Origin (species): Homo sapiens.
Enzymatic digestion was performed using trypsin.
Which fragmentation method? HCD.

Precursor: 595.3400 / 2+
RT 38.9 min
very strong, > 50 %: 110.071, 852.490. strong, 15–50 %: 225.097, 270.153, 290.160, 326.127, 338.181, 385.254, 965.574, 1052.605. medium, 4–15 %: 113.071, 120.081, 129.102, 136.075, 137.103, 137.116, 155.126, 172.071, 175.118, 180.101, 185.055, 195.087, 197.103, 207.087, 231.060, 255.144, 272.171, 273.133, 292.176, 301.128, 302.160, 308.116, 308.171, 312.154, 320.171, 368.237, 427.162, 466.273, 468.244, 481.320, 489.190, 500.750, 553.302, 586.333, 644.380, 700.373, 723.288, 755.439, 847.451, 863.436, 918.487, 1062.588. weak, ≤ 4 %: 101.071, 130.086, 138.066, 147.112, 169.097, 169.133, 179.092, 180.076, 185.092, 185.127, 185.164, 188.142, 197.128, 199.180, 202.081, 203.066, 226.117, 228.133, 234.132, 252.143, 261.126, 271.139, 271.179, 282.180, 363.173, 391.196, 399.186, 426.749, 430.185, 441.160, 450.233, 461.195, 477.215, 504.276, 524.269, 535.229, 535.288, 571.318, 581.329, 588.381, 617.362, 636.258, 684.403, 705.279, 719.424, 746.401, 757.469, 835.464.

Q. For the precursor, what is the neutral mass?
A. Taking the proton mass 1.00728 off the m/z and then multiplying by 2 gives 1188.665 Da.

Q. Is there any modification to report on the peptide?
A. Negative.

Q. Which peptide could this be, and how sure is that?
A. HSIPALADLPR (prob. 0.90)

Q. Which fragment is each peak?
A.
175.12 → y1+
272.17 → y2+
385.25 → y3+
571.32 → y5+
684.40 → y6+
755.44 → y7+
852.49 → y8+
426.75 → y8++
965.57 → y9+
1052.61 → y10+
225.10 → b2+
338.18 → b3+
255.14 → y2-NH3+
553.30 → y5-H2O+
835.46 → y8-NH3+
207.09 → b2-H2O+
320.17 → b3-H2O+
197.10 → a2+
586.33 → prec-H2O++
169.10 → int. PA
185.13 → int. AL
282.18 → int. IPA
468.24 → int. PALAD
581.33 → int. PALADL
110.07 → immonium H

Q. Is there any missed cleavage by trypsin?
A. No, none.

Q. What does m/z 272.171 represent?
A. At m/z 272.171: y2+, corresponding to the last 2 residues (PR), charge 1+.

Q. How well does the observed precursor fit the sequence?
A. Expected m/z 595.3380; deviation +3.3 ppm.